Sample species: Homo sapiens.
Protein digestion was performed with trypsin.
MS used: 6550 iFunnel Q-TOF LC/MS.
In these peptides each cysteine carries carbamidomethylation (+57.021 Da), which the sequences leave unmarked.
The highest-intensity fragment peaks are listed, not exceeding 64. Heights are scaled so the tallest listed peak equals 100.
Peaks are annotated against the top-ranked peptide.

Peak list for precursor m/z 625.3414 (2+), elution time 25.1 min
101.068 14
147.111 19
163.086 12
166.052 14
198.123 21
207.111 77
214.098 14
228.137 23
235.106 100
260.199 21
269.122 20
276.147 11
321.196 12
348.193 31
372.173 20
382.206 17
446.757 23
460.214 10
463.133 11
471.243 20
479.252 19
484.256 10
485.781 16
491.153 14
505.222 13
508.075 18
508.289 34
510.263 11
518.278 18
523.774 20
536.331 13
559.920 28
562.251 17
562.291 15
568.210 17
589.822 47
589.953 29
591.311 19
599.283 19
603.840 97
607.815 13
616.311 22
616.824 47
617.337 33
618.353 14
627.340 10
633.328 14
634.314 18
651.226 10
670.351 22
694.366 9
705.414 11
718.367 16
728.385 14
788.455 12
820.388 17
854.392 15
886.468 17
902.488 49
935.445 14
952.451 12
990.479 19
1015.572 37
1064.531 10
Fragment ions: y1 +K = 147.111, y2 +L = 260.199, y4 +EE = 518.278, y5 +V = 617.337, y6 +K[+43.0058] = 788.455, y7 +N = 902.488, y8 +I = 1015.572, y8++ = 508.289, y9++ +Y = 589.822, b2 +AY = 235.106, b3 +I = 348.193, b5 +NK[+43.0058] = 633.328, b8 +VEE = 990.479, b5-NH3 = 616.311, a2 = 207.111, precursor-NH3++ = 616.824, EEL internal = 372.173, VEEL internal = 471.243, YINK[+43.0058] internal = 562.291
Best match: AYINK[+43.0058]VEELK (0.90)
Modified residues: carbamylation on K5
Calculated monoisotopic mass: 1248.6714 Da
Precursor error: -2.5 ppm
Matched intensity: 45%
Bond coverage: 8 of 9
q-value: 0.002
Species: Homo sapiens
Residues whose order the peaks leave open: none